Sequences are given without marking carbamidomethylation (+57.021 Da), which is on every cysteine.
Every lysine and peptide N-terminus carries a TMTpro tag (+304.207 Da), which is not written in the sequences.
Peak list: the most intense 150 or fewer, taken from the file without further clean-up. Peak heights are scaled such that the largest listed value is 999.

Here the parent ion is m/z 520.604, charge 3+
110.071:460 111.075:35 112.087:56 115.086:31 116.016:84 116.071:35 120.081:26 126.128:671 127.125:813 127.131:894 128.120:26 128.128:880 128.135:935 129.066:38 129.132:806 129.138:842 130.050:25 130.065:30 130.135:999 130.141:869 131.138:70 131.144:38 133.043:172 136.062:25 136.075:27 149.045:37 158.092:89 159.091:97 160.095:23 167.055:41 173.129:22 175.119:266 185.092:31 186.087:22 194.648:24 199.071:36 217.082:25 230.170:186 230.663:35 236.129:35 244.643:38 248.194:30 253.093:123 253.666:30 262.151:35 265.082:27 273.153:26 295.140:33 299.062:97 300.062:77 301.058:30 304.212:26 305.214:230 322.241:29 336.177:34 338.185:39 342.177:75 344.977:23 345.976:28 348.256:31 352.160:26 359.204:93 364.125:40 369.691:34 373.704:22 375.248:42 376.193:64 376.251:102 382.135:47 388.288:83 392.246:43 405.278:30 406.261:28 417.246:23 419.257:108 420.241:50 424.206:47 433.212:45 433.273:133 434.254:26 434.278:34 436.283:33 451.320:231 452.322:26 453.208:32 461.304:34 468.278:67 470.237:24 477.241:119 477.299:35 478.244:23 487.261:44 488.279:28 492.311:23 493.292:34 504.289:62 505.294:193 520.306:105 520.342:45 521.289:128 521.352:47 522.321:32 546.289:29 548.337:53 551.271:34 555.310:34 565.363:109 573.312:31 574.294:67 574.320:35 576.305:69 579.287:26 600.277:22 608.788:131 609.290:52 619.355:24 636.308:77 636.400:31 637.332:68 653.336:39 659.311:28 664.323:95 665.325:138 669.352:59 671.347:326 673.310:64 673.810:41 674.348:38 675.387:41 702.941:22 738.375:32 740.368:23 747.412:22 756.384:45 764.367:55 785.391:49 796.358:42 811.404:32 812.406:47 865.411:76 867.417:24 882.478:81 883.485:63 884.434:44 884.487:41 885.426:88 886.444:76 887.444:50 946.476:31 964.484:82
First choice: YSNSEVVTGSGR (confidence 90%)
Modifications: only the fixed ones
Elemental formula: C59[13C]7H107N17[15N]2O24
Monoisotopic mass: 1558.7912 Da
Bond coverage: 9 of 11
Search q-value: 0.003
Taxon: Homo sapiens
Order taken from the database: G9-G11
Peaks accounted for: 175.119 y(1), 376.193 y(4), 477.241 y(5), 576.305 y(6), 468.278 b(1), 555.310 b(2), 669.352 b(3), 756.384 b(4), 885.426 b(5), 158.092 y(1)-NH3, 738.375 b(4)-H2O, 867.417 b(5)-H2O, 112.087 imm R-NH3, 136.075 imm Y, 305.214 whole tag, 126.128 tag reporter, 127.125 tag reporter, 127.131 tag reporter, 128.128 tag reporter, 128.135 tag reporter, 129.132 tag reporter, 129.138 tag reporter, 130.135 tag reporter, 130.141 tag reporter, 131.138 tag reporter, 131.144 tag reporter, 478.244 y(5) isotope

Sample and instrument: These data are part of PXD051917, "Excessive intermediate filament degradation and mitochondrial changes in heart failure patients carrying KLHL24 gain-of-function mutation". The sample derives from Homo sapiens. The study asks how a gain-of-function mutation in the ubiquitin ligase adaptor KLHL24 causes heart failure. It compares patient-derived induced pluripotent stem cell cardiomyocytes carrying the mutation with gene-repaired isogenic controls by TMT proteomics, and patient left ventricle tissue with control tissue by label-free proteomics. The proteins were cleaved with trypsin. MS instrument: Orbitrap Exploris 480 | fragmentation: HCD.